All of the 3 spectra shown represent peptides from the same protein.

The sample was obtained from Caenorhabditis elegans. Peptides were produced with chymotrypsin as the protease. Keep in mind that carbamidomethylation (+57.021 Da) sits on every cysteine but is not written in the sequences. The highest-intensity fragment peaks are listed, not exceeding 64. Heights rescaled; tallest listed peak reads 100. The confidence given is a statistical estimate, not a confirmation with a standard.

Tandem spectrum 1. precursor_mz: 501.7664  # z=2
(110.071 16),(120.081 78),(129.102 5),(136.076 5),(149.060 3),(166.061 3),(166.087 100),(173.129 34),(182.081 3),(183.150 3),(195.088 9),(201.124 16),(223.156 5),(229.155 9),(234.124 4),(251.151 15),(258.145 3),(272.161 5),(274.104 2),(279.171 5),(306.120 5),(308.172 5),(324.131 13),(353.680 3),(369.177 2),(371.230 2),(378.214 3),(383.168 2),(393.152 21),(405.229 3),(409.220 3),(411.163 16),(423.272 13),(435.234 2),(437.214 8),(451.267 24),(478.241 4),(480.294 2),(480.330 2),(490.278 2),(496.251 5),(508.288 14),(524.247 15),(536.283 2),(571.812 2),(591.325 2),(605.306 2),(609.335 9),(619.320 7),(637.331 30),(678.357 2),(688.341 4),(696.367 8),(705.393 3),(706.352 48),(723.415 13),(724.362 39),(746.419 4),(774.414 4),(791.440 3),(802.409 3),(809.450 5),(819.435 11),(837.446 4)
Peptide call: TVIHGESLF [0.99]
Fragment annotation:
  166.087 y1 +F
  279.171 y2 +L
  802.409 y7
  201.124 b2 +TV
  451.267 b4 +IH
  508.288 b5 +G
  637.331 b6 +E
  724.362 b7 +S
  837.446 b8 +L
  490.278 b5-H2O
  619.320 b6-H2O
  706.352 b7-H2O
  353.680 b7-H2O++
  819.435 b8-H2O
  173.129 a2
  423.272 a4
  480.294 a5
  609.335 a6
  696.367 a7
  809.450 a8
  195.088 internal HG
  223.156 internal IH-CO
  251.151 internal IH
  274.104 internal GES
  306.120 internal HGE-H2O
  308.172 internal IHG
  324.131 internal HGE
  411.163 internal HGES
  437.214 internal IHGE
  110.071 Imm-H
  120.081 Imm-F

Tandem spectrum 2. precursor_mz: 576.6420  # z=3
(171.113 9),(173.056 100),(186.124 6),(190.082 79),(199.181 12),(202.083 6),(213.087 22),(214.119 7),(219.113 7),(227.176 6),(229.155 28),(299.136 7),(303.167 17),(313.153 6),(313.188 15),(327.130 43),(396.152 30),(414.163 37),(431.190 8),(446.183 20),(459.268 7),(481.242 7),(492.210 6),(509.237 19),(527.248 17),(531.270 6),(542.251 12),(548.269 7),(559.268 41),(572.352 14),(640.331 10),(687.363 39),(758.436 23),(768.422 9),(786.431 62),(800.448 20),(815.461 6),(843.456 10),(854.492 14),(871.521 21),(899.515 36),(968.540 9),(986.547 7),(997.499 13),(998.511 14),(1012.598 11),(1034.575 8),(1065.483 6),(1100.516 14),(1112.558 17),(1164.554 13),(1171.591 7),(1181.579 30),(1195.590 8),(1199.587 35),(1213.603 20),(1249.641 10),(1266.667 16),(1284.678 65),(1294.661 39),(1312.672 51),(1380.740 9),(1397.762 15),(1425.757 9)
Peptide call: RCEIKVPDNSIIIGN [0.99]
Fragment annotation:
  190.082 y2 +GN
  303.167 y3 +I
  446.183 b3 +RCE
  559.268 b4 +I
  687.363 b5 +K
  786.431 b6 +V
  998.511 b8 +PD
  1112.558 b9 +N
  1199.587 b10 +S
  1312.672 b11 +I
  1425.757 b12 +I
  173.056 y2-NH3
  768.422 b6-H2O
  548.269 b9-NH3++
  1181.579 b10-H2O
  1294.661 b11-H2O
  531.270 a4
  758.436 a6
  1171.591 a10
  1284.678 a11
  1397.762 a12
  171.113 internal IG
  199.181 internal II-CO
  202.083 internal NS
  213.087 internal PD
  227.176 internal II
  327.130 internal PDN
  414.163 internal PDNS
  527.248 internal PDNSI
  640.331 internal PDNSII

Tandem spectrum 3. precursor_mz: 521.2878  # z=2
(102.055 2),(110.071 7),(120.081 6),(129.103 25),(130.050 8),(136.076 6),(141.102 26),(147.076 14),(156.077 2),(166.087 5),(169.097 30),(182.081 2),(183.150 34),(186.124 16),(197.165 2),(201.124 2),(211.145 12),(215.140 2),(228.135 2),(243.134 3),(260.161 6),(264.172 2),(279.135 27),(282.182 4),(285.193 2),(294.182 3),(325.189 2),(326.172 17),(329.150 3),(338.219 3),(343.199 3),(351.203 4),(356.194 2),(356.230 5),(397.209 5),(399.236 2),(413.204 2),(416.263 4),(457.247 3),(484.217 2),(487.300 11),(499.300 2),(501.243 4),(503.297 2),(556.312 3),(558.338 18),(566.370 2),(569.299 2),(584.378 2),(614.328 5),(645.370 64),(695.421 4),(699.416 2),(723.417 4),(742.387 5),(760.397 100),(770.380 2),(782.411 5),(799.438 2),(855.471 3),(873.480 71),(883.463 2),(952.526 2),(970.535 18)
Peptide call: APLDSAARIQ [0.99]
Fragment annotation:
  147.076 y1 +Q
  260.161 y2 +I
  416.263 y3 +R
  487.300 y4 +A
  558.338 y5 +A
  645.370 y6 +S
  760.397 y7 +D
  873.480 y8 +L
  970.535 y9 +P
  169.097 b2 +AP
  282.182 b3 +L
  397.209 b4 +D
  782.411 b8
  130.050 y1-NH3
  243.134 y2-NH3
  399.236 y3-NH3
  742.387 y7-H2O
  855.471 y8-H2O
  952.526 y9-H2O
  264.172 b3-H2O
  141.102 a2
  183.150 internal PL-CO
  211.145 internal PL
  326.172 internal PLD
  413.204 internal PLDS

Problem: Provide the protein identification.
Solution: Ig-like domain-containing protein (zig-11, Q9BPN5).

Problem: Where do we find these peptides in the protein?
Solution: TVIHGESLF (38-46), RCEIKVPDNSIIIGN (114-128), APLDSAARIQ (162-171).

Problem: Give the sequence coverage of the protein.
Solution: covered=34; length=304 residues; coverage=11%